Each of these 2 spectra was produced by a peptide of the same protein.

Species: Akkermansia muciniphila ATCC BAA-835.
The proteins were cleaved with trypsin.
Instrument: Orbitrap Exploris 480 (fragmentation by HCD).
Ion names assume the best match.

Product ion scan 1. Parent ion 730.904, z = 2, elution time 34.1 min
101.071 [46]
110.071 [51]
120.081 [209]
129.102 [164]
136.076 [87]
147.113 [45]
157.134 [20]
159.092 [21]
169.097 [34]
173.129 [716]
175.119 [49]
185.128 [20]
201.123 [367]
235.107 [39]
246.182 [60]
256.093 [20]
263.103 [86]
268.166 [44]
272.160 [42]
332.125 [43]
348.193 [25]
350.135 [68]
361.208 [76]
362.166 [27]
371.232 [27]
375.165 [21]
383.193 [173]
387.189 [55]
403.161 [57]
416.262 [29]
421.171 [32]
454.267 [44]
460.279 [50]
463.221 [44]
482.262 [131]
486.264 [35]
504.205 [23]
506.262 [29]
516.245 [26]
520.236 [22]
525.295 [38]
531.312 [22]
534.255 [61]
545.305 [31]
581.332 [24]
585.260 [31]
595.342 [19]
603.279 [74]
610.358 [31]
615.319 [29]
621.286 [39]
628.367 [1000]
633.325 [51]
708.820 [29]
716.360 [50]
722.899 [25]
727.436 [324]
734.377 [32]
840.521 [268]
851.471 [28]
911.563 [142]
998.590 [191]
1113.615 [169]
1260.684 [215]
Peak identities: y6 628.367, a2 173.129, b2 201.123, y7 727.436, y8 840.521, y12 1260.684, immonium F 120.081, y10 998.590, internal PAVD 383.193, y11 1113.615, y1-18 129.102, y9 911.563, internal PAVDV 482.262, internal FD 263.103, y3 361.208, b6-18 603.279, internal FDS 350.135, y2 246.182, internal DSAL 387.189, y4 460.279, b7-18 716.360, y1 147.113, internal VPA 268.166, b4 463.221, internal FDS-18 332.125, internal SAL 272.160, b6 621.286, internal FD-28 235.107, internal PA 169.097, b7 734.377, internal FDSA 421.171, y6-18 610.358, internal SALV 371.232, b3 348.193, y5 531.312, internal AL 185.128, internal AL-28 157.134
ID: TVFDSALVPAVDVK, probability 99%

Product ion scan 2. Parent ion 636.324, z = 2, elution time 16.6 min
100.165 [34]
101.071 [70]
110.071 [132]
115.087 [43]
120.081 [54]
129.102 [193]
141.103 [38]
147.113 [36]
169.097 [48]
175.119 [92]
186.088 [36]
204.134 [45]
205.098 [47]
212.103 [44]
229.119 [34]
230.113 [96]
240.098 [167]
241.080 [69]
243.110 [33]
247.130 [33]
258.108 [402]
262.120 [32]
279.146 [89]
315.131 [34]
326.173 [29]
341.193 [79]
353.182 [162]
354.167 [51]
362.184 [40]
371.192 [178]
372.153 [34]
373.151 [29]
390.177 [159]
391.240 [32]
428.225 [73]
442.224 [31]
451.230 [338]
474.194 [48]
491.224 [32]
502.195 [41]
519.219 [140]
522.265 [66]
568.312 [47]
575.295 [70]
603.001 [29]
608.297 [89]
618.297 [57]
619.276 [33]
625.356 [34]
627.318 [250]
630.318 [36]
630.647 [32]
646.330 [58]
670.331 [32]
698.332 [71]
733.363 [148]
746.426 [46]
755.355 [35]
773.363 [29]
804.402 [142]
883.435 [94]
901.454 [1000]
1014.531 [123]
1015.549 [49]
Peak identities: y9 901.454, b2 258.108, y9^2+ 451.230, precursor-18^2+ 627.318, y1-18 129.102, b3 371.192, b2-18 240.098, b3-18 353.182, y7 733.363, y8 804.402, immonium H 110.071, y10 1014.531, a2 230.113, y9-18 883.435, b6-18 608.297, y3 341.193, y4 428.225, y5 575.295, a1 101.071, b2-17 241.080, y6 646.330, immonium F 120.081, b3-17 354.167, internal PA 169.097, y2 204.134, internal PA-28 141.103, y1 147.113, y9-18^2+ 442.224
ID: QEIPASAFSHGK, probability 99%

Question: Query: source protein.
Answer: Sulfatase (Amuc_0451, B2UNH7).

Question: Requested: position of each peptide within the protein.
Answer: TVFDSALVPAVDVK (546-559), QEIPASAFSHGK (705-716).

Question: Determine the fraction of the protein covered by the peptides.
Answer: That is 26 of 719 residues, so 4%.